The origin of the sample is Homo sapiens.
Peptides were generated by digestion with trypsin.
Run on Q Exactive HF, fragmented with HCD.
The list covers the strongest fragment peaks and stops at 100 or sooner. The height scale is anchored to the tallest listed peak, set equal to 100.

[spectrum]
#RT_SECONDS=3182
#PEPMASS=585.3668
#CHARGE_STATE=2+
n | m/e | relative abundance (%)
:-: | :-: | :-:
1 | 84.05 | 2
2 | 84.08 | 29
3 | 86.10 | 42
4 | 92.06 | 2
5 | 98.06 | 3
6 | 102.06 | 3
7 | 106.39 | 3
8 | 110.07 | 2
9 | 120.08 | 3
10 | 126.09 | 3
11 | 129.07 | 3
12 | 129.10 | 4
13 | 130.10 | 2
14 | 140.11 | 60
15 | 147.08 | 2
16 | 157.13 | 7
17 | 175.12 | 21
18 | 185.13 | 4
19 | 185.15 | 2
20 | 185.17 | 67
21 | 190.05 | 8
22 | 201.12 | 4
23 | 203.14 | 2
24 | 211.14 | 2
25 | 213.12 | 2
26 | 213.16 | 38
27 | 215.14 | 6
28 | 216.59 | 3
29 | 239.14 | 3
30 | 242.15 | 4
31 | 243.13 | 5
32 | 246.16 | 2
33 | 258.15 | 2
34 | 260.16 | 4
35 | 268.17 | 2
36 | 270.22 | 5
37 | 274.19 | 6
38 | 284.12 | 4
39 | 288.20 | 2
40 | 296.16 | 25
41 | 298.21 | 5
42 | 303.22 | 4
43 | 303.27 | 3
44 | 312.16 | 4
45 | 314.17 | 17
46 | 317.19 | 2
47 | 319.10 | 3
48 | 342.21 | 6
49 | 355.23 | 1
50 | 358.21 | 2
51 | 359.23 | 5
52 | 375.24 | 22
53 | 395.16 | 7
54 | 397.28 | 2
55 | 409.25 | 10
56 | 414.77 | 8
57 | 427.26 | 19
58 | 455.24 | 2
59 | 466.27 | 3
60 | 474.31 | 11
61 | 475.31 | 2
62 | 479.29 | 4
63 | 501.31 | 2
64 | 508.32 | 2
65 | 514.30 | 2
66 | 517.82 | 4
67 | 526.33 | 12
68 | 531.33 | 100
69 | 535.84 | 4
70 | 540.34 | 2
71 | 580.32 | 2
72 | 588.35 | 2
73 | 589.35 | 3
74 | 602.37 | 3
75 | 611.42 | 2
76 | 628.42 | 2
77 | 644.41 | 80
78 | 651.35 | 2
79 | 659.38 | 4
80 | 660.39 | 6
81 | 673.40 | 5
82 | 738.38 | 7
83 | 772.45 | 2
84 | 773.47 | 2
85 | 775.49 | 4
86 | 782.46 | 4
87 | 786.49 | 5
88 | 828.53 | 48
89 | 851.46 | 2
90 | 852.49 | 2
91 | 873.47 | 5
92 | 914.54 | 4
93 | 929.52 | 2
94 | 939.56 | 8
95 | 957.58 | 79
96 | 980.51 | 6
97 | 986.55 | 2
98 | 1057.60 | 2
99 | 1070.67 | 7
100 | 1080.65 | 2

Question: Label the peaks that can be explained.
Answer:
531.33: y5
644.41: y6
957.58: y8
185.17: a2
828.53: y7
86.10: immonium L/I
213.16: b2
296.16: int(EK(+56.03)-H2O)
375.24: y3
175.12: y1
427.26: int(LEK(+56.03))
314.17: int(EK(+56.03))
526.33: b4
474.31: y4
409.25: int(LEK(+56.03)-H2O)
414.77: y7²⁺
939.56: y8-H2O
1070.67: y9
342.21: b3
274.19: y2
215.14: int(LE-CO)
270.22: int(K(+56.03)L-CO)
243.13: int(LE)
298.21: int(K(+56.03)L)
535.84: y9²⁺
201.12: int(VT)
479.29: y8²⁺
102.06: immonium E
358.21: y3-NH3
540.34: int(LEK(+56.03)L)
258.15: int(GVT)
508.32: b4-H2O
514.30: y5-NH3
84.05: immonium E-H2O
355.23: int(K(+56.03)LG)

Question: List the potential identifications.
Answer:
  VLEK(+56.03)LGVTVR (prob. 0.90)

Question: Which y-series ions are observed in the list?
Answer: y1, y2, y3, y4, y5, y6, y7, y8 and y9.

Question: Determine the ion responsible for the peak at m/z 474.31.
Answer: The m/z 474.31 peak is y4, meaning the last 4 residues (VTVR), charge 1+.

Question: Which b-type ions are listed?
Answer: b2, b3 and b4.

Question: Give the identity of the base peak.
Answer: m/z 531.33 corresponds to y5, i.e. the last 5 residues (GVTVR), charge 1+.